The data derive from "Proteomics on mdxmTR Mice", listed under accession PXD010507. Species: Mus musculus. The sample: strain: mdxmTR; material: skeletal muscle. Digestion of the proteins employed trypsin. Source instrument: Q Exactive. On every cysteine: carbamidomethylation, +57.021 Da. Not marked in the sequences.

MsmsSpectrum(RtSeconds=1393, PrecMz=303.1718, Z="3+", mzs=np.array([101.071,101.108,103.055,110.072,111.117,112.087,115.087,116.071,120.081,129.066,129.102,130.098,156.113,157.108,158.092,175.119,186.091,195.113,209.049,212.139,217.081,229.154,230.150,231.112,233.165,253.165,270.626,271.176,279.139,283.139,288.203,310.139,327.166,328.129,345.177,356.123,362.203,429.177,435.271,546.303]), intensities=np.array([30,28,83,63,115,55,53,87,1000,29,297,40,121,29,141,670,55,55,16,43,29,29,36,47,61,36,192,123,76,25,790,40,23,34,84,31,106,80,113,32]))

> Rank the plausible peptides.
KTDQFLR, confident, 99%

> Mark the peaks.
{"175.119": "y1", "288.203": "y2", "435.271": "y3", "230.150": "b2", "345.177": "b3", "157.108": "y1-H2O", "158.092": "y1-NH3", "271.176": "y2-NH3", "546.303": "y4-NH3", "212.139": "b2-H2O", "327.166": "b3-H2O", "101.108": "a1", "217.081": "int TD", "101.071": "imm. Q", "112.087": "imm. R-NH3", "120.081": "imm. F"}

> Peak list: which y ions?
y1, y2 and y3.

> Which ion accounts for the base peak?
m/z 120.081, ion imm. F, the immonium ion of phenylalanine.

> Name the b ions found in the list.
b2 and b3.

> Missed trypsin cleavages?
1 found, after K1.